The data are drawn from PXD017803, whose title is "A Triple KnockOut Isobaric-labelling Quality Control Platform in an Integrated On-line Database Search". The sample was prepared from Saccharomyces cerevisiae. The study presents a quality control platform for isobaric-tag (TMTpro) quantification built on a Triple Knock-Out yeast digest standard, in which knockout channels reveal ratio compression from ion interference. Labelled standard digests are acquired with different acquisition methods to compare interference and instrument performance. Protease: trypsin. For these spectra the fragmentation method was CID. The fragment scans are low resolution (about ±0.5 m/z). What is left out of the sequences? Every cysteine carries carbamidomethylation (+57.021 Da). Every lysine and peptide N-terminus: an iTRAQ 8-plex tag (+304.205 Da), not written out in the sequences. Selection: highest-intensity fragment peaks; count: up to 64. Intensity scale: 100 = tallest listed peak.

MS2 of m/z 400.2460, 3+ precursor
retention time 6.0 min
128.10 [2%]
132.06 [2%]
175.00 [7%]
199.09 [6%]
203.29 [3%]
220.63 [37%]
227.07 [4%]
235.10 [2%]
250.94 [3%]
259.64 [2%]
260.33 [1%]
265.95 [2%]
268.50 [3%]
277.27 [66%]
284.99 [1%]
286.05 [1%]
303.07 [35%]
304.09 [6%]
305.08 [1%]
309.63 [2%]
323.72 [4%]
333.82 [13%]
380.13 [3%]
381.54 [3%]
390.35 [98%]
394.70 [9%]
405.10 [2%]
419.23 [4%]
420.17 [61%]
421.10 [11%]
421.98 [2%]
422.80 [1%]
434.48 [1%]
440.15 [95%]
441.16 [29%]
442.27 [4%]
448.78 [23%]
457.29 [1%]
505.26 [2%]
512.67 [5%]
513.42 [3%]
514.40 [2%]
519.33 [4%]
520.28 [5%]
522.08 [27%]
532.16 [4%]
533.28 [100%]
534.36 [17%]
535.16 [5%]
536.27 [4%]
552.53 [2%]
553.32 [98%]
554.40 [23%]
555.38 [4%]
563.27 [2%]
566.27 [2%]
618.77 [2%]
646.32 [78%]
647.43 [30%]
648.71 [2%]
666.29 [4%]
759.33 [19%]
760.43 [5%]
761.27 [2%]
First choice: DLILHQR
Chance of being right: 0.99
Mods: only the fixed ones
Molecular formula: C46[13C]7H91N16[15N]O14
Precursor error: +2.1 ppm
Share of listed intensity explained: 86%
Cleavages seen: 6 of 6
From protein: Eukaryotic translation initiation factor 3 subunit B (PRT1, P06103)
Precursor neutral mass: 1197.716 Da
Fragment ions: 175.00 y1+; 220.63 y3++; 277.27 y4++; 303.07 y2+; 333.82 y5++; 380.13 b4++; 390.35 y6++; 420.17 b1+; 421.10 b1+ isotope; 440.15 y3+; 441.16 y3+ isotope; 448.78 b5++; 512.67 b6++; 533.28 b2+; 534.36 b2+ isotope; 553.32 y4+; 554.40 y4+ isotope; 646.32 b3+; 647.43 b3+ isotope; 666.29 y5+; 759.33 b4+; 760.43 b4+ isotope